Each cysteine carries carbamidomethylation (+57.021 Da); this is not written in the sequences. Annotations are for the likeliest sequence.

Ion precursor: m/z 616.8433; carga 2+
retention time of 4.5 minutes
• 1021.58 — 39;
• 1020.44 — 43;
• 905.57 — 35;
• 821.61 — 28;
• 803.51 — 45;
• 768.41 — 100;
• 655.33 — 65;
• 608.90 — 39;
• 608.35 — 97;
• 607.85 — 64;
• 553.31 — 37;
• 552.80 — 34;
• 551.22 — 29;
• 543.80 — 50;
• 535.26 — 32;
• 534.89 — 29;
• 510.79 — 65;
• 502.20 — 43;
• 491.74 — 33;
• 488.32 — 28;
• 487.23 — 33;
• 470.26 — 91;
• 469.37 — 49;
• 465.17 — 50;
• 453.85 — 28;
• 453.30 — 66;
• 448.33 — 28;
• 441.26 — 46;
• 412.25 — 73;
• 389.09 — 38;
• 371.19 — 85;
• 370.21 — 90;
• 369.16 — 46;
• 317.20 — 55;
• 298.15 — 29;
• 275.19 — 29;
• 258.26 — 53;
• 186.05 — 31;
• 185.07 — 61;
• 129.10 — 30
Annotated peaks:
* 275.19 = y2 +QK
* 412.25 = y3 +H
* 655.33 = y5 +KD
* 768.41 = y6 +I
* 905.57 = y7 +H
* 453.30 = y7 2+
* 1020.44 = y8 +D
* 510.79 = y8 2+
* 465.17 = b4
* 821.61 = b7 +IKD
* 543.80 = b9 2+ +HQ
* 129.10 = y1-H2O
* 551.22 = y9-H2O 2+
* 534.89 = b9-H2O 2+
* 185.07 = a2
* 607.85 = prec-H2O 2+
Hits: {"IVDHIKDHQK": "secure, 99%"}
Mods: none
Matched intensity: 42%
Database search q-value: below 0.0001
Taxon: Nitrosopumilus maritimus
Precursor neutral mass: 1231.672 Da

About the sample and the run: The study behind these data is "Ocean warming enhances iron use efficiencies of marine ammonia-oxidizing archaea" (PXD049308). Species of origin: Nitrosopumilus maritimus SCM1. Sample conditions: strain: SCM1; material: whole cells; medium: trace metal clean medium with 1 mM ammonia. The digest was prepared with trypsin. MS used: Orbitrap Fusion. Fragment masses are of low resolution, good to about 0.5 m/z.